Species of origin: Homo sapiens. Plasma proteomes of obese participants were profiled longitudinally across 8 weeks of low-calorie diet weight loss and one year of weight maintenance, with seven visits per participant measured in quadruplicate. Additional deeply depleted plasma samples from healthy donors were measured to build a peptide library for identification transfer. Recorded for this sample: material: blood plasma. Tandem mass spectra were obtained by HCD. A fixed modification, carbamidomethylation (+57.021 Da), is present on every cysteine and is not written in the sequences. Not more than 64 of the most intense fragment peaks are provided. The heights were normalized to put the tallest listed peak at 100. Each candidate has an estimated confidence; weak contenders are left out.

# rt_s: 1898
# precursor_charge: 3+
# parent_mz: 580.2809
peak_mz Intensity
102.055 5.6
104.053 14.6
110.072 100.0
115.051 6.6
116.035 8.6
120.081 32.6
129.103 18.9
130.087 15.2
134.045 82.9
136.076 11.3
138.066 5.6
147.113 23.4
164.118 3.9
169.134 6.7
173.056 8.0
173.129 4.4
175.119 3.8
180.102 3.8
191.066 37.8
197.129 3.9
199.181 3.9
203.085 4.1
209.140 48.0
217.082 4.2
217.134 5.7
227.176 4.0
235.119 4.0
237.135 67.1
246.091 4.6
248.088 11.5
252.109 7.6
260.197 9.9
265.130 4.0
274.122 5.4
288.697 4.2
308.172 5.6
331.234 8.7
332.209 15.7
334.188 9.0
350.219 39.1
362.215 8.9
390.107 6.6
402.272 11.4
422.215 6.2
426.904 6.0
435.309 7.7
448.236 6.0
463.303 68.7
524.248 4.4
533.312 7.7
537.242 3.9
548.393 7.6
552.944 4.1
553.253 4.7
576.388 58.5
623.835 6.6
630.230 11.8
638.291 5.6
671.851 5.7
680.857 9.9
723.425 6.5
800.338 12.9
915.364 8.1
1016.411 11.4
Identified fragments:
134.045	y1 +D
191.066	y2 +G
248.088	y3 +G
630.230	y6 +HNM
800.338	y8 +GL
915.364	y9 +D
1016.411	y10 +T
237.135	b2 +HV
350.219	b3 +I
463.303	b4 +I
576.388	b5 +L
288.697	b5²⁺
723.425	b6 +M(ox)
362.215	b6²⁺
623.835	b11²⁺
680.857	b12²⁺ +N
116.035	y1-H2O
173.056	y2-H2O
332.209	b3-H2O
671.851	b12-H2O²⁺
209.140	a2
435.309	a4
548.393	a5
115.051	int. GG
199.181	int. II-CO
217.082	int. TD
227.176	int. II
246.091	int. NM
252.109	int. HN
308.172	int. GLH
422.215	int. GLHN
104.053	immonium M
110.072	immonium H
Putative peptide: HVIILM(ox)TDGLHNMGGD [99%]
Mods: oxidation on M6 | Formula: C73H119N21O24S2 | Backbone bonds with an ion: 13 of 15